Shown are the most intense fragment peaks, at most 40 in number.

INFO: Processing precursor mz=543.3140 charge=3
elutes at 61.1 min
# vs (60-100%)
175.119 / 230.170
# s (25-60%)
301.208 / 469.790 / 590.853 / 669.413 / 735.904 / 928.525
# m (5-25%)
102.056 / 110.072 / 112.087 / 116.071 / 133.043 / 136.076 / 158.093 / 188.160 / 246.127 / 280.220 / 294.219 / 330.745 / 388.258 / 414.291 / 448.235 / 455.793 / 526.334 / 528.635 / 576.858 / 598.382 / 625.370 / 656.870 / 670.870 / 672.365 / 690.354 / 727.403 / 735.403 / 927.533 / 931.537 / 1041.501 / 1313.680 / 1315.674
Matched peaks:
- y1, 175.12
- intact tag, 230.17
- b6++, 590.85
- b4++, 469.79
- b5++, 526.33
- y1-NH3, 158.09
- immonium C(cam), 133.04
- immonium Y, 136.08
- b3++, 388.26
- b7++, 670.87
- y3, 448.24
- y8, 1041.50
- immonium R-NH3, 112.09
- b1++, 294.22
- y5, 690.35
- immonium E, 102.06
- b8++, 727.40
Putative peptide: [TMT6plex]-K[TMT6plex]TSYLEC[Carbamidomethyl]IR (99%)
Modifications: a TMT 6/10/11-plex tag on the N-terminus, a TMT 6/10/11-plex tag on K1 and carbamidomethylation on C7; Chemical formula: C66[13C]8H124N16[15N]2O20S; Calculated monoisotopic mass: 1626.9169 Da; Matched intensity: 52%; Backbone bonds with an ion: 7 of 8; Protein's organism: Felis catus; Measured neutral mass: 1626.920 Da; Residues whose order the peaks leave open: T2-S3

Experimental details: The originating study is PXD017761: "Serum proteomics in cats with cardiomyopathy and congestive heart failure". The sample was prepared from Felis catus. Recorded for this sample: material: serum. Peptides were generated by digestion with trypsin. MS instrument: Q Exactive.